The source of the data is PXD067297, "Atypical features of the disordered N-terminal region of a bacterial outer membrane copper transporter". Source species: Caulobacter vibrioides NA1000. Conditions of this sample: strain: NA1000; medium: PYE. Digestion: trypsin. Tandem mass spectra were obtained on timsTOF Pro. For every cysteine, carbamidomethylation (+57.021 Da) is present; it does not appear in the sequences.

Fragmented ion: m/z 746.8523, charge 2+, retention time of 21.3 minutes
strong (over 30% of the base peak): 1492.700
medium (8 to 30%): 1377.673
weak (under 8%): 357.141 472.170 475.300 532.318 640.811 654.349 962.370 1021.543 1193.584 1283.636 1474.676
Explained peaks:
ion	m/z
b(4)	357.141
b(5)	472.170
y(4)	475.300
y(5)	532.318
y(12)^2	640.811
y(9)	1021.543
y(11)	1193.584
y(13)	1377.673
precursor	1492.700
Matches:
  DPSGDFDNLGATKR 99%
PTMs: none; Formula: C62H97N19O24; Monoisotopic mass: 1491.6954 Da; Backbone bonds with an ion: 7 of 13; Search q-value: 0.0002; Source protein: TonB-dependent receptor (CCNA_01859, A0A0H3C8C8); Residues: 518-531; Precursor neutral mass: 1491.690 Da